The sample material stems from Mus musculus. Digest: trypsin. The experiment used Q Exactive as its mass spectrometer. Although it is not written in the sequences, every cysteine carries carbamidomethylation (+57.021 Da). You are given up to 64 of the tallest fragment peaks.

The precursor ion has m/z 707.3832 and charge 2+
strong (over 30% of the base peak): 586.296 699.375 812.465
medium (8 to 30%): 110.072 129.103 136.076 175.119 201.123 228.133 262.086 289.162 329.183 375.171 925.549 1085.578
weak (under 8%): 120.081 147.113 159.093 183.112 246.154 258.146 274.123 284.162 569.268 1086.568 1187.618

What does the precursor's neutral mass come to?
From (m/z − 1.00728) × 2 we get 1412.752 Da.

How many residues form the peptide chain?
Residue count: 13.

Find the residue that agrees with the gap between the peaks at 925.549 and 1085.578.
The interval measures 160.029 and matches cysteine (C) with carbamidomethylation, residue mass 160.031.

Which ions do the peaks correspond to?
175.119 y1; 183.112 VT-18 internal; 201.123 VT internal; 228.133 b3; 258.146 GVT internal; 262.086 TC internal; 274.123 CI internal; 289.162 y2; 329.183 b4; 375.171 TCI internal; 569.268 y5-17; 586.296 y5; 699.375 y6; 812.465 y7; 925.549 y8; 1085.578 y9

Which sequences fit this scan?
AGVTCIILPAENR (prob. 0.99)

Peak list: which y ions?
y1, y2, y5, y6, y7, y8 and y9.

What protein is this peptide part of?
Lon protease homolog, mitochondrial (Lonp1, Q8CGK3), residues 894 to 906.

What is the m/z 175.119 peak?
m/z: 175.119 | Ion: y1 | Description: the last residue (R), charge 1+

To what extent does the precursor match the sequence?
With a calculated m/z of 707.3796, the error comes to +5.1 ppm.